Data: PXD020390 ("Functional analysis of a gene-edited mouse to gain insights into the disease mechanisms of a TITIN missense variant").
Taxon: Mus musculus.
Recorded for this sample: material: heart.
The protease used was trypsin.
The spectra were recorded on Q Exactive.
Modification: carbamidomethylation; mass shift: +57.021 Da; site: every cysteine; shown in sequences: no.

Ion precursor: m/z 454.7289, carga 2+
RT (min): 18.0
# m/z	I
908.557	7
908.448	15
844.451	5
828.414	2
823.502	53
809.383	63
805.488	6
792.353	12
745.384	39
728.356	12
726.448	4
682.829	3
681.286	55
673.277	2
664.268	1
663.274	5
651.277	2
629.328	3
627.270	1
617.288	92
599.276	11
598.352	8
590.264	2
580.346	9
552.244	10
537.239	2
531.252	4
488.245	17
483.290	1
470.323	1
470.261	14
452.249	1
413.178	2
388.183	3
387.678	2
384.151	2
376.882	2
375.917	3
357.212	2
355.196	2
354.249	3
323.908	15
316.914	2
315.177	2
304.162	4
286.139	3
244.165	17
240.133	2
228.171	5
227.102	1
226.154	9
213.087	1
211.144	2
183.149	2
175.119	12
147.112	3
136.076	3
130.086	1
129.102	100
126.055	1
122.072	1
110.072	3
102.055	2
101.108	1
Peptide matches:
  VKEM(+15.99)TER: confident
Chemical formula: C36H65N11O14S
Matched intensity: 50%
Cleavages seen: 5 of 6
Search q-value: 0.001
Ion assignments: 175.119 is y1 +R; 304.162 is y2 +E; 552.244 is y4 +M(+15.99)T; 681.286 is y5 +E; 809.383 is y6 +K; 228.171 is b2 +VK; 357.212 is b3 +E; 388.183 is y3-NH3; 488.245 is y4-CH4SO; 617.288 is y5-CH4SO; 663.274 is y5-H2O; 745.384 is y6-CH4SO; 792.353 is y6-NH3; 211.144 is b2-NH3; 908.448 is prec; 101.108 is immonium K; 102.055 is immonium E